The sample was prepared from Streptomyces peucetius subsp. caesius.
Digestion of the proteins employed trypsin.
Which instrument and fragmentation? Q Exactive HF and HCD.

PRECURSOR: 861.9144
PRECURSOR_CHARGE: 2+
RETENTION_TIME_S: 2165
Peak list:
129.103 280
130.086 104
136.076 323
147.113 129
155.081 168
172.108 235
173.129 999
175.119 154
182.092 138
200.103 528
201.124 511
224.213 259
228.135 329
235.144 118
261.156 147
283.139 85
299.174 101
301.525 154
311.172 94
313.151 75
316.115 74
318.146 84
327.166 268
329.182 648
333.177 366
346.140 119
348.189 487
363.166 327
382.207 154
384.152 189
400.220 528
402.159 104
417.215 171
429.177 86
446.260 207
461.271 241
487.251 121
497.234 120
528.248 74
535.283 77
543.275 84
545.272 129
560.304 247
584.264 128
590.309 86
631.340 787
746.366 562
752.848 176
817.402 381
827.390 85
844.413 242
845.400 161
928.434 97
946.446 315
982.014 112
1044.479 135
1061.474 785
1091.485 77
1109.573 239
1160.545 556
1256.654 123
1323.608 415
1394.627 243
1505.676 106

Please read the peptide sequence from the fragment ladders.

In neutral form, the 2+ precursor at m/z 861.9144 has a mass of 1721.814 Da.

y ions: C-terminus first, starting mass water plus a proton (19.018):
y1 147.113: +128.095 = K
y 333.177: +186.064 = a mass that would fit W, or A + D, or E + G
y 446.260: +113.083 = L/I
y 560.304: +114.044 = N
y 631.340: +71.036 = A
y 746.366: +115.026 = maybe D
y 817.402: +71.036 = A
y 946.446: +129.044 = E
y 1061.474: +115.028 = D
y 1160.545: +99.071 = V
y 1323.608: +163.063 = Y
Delta mass, final y ion to intact peptide (MH+): 399.21 = unidentified residues

Here is the b series, read from the N-terminus and starting from a proton (1.007):
b2 201.124: +200.117 = a mass that would fit L/I + S, or T + V
b3 329.182: +128.058 = Q
b4 400.220: +71.038 = A

What the steps support is <gap 200.117>QAYVDEA<gap 115.026>ANL<gap 186.064>K; they leave the rest open. Mass does not tell L from I, so L stands for either.

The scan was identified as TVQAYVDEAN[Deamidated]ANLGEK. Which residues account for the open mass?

- TV: calculated 200.116, observed 200.117
- N[Deamidated]: calculated 115.027, observed 115.026
- GE: calculated 186.064, observed 186.064
Total: 1721.811 Da calculated, 1721.814 Da from the precursor.

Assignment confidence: 99%
Fragment matches:
129.103 → y1-H2O
130.086 → y1-NH3
136.076 → immonium Y
147.113 → y1
172.108 → internal QA-CO
173.129 → a2
200.103 → internal QA
201.124 → b2
228.135 → internal VQ
299.174 → internal VQA
311.172 → b3-H2O
316.115 → internal DEA
329.182 → b3
333.177 → y3
363.166 → internal QAY
382.207 → b4-H2O
400.220 → b4
446.260 → y4
543.275 → y5-NH3
545.272 → b5-H2O
560.304 → y5
631.340 → y6
746.366 → y7
752.848 → y14-H2O^2
817.402 → y8
928.434 → y9-H2O
946.446 → y9
1061.474 → y10
1160.545 → y11
1323.608 → y12
1505.676 → y14-NH3